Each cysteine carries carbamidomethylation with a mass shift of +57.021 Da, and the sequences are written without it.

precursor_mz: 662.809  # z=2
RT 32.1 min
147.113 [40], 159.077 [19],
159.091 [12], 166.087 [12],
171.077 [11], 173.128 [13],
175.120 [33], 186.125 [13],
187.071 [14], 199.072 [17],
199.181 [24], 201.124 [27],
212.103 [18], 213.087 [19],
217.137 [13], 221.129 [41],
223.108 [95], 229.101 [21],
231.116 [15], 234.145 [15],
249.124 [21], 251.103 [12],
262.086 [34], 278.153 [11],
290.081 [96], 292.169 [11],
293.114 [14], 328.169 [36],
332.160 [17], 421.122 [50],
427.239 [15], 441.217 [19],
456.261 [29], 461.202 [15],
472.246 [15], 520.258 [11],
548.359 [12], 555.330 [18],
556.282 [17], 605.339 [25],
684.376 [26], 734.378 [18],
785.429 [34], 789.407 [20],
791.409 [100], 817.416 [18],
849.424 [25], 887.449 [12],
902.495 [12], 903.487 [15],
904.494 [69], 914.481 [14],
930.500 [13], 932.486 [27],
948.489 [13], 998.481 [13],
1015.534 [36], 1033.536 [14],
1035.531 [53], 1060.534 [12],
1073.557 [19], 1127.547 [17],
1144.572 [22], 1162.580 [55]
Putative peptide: CEMLGEMISVR
Probability: 99%
Mods: only the fixed ones
Formula: C53H93N15O18S3
Theoretical neutral mass: 1323.5985 Da
Share of listed intensity explained: 29%
Bonds covered: 5 of 10
Observed mass: 1323.603 Da
Fragment assignments:
* 175.12 = y1
* 605.34 = y5
* 791.41 = y7
* 904.49 = y8
* 1035.53 = y9
* 290.08 = b2
* 421.12 = b3
* 262.09 = a2

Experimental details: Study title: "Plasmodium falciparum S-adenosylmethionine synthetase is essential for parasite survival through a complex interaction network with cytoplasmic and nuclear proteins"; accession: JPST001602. Conditions of this sample: organism: Plasmodium falciparum; strain: NF54; extract: streptavidin pull-down of biotinylated proteins; method: nanoLC-MS/MS Orbitrap Exploris 480 DDA positive mode. Proteolysis was carried out with trypsin. The method of fragmentation was HCD.